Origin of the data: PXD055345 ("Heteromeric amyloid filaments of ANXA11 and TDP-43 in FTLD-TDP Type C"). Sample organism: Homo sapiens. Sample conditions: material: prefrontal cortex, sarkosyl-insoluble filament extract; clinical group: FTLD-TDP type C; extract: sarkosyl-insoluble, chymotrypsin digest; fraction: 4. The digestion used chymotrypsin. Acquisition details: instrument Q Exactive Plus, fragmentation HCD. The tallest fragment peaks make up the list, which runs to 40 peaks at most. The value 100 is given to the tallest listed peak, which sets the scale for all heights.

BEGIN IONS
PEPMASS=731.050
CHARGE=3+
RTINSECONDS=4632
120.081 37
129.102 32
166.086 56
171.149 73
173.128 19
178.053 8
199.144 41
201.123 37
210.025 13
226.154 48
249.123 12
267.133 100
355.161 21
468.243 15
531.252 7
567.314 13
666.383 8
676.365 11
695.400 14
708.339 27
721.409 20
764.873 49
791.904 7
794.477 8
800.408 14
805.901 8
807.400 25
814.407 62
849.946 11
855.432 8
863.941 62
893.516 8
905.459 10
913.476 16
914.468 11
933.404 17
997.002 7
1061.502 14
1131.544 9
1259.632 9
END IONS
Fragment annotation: {"166.09": "y1+", "267.13": "y2+", "997.00": "y17++", "199.14": "b2+", "893.52": "b8+", "1131.54": "b10+", "1259.63": "b11+", "807.40": "b14++", "863.94": "b15++", "913.48": "b16++", "249.12": "y2-H2O+", "855.43": "b15-NH3++", "171.15": "a2+", "173.13": "internal-VT-CO", "201.12": "internal-VT", "226.15": "internal-PK", "355.16": "internal-PEQ", "468.24": "internal-PEQL", "567.31": "internal-PEQLV", "666.38": "internal-PEQLVV", "120.08": "immonium F"}
Putative peptide: VVPKPRSEC[+47.9847]SKPEQLVVTF
Posterior probability: 85%
Calculated mass: 2190.1355 Da
Backbone bonds with an ion: 9 of 18
From protein: Solute carrier family 25 member 3 (SLC25A3, Q00325)
Residues: 249-267
Protein's organism: Homo sapiens
Measured neutral mass: 2190.128 Da
Order not fixed by the main ion series: P3-E8, C9-S10, P12-Q14